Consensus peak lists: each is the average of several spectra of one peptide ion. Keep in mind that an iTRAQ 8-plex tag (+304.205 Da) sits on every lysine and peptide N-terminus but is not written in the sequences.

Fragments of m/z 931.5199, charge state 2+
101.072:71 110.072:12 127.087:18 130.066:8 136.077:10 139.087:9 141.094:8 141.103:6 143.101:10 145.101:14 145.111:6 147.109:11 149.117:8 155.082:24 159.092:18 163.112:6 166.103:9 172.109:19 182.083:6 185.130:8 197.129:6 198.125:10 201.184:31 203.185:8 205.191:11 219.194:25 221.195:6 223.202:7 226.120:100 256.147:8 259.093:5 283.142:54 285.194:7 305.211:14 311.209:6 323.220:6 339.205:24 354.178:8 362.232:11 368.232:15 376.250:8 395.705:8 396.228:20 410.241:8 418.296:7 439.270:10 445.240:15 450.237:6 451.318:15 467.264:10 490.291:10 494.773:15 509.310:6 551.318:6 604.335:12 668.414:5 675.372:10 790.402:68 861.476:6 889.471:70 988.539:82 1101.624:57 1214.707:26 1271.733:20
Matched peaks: 182.083 = y1; 362.232 = b1; 490.291 = b2; 604.335 = b3; 675.372 = b4; 790.402 = b5; 889.471 = b6; 988.539 = b7; 1101.624 = b8; 1214.707 = b9; 1271.733 = b10; 861.476 = a6; 283.142 = internal-GPQ; 339.205 = internal-PQI; 396.228 = internal-LGPQ; 410.241 = internal-PQIA; 101.072 = imm(Q); 136.077 = imm(Y); 305.211 = tag ion
Match: GQNADVVLLGPQIAY, probability 99%
Molecular formula: C77[13C]7H136N21[15N]O25
Calculated monoisotopic mass: 1861.0252 Da
Cleavages seen: 11 of 14
Protein: PTS system N,N'-diacetylchitobiose-specific EIIB component (chbB, P69795)
Position in protein: 48-62
Residues the ladder does not order: P11-A14

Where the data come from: Sample from Escherichia coli. Peptides were fragmented with HCD.